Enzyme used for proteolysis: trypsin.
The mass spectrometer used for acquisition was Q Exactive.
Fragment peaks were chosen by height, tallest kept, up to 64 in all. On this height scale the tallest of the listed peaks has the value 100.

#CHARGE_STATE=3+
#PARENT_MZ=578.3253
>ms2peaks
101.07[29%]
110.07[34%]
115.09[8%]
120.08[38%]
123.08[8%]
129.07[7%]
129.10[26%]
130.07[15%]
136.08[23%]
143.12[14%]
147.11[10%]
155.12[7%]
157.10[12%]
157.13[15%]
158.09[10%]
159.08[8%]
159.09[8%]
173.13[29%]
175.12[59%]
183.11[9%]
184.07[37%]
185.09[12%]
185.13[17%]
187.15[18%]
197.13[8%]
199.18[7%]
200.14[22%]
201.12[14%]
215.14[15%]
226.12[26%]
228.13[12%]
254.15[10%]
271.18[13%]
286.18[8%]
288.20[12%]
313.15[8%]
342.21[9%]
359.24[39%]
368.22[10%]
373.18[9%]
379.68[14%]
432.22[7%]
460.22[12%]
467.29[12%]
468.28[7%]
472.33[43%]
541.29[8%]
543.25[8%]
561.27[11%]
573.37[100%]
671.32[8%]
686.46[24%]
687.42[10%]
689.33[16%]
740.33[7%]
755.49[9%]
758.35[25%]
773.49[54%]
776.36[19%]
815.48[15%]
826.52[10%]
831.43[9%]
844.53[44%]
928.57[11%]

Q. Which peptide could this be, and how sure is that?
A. SPQFTQSLASLTIALR, 0.99

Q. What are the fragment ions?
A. y1+ 175.12; y2+ 288.20; y3+ 359.24; y4+ 472.33; y5+ 573.37; y6+ 686.46; y7+ 773.49; y8+ 844.53; b2+ 185.09; b3+ 313.15; b4+ 460.22; b5+ 561.27; b6+ 689.33; b7+ 776.36; y1-NH3+ 158.09; y2-NH3+ 271.18; y3-NH3+ 342.21; y7-H2O+ 755.49; y8-H2O+ 826.52; b5-H2O+ 543.25; b6-H2O+ 671.32; b7-H2O+ 758.35; a2+ 157.10; a4+ 432.22; LA-CO internal 157.13; AS internal 159.08; SL-CO internal 173.13; SL-H2O internal 183.11; LA internal 185.13; LT-CO internal 187.15; LT-H2O internal 197.13; SL internal 201.12; LT internal 215.14; PQ internal 226.12; TIA internal 286.18; imm(Q) 101.07; imm(F) 120.08

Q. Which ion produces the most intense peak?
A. The peak at m/z 573.37 belongs to y5+, i.e. the last 5 residues (TIALR), charge 1+.

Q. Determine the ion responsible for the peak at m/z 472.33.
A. That peak, m/z 472.33, is y4+: the last 4 residues (IALR), charge 1+.

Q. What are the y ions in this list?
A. y1, y2, y3, y4, y5, y6, y7 and y8.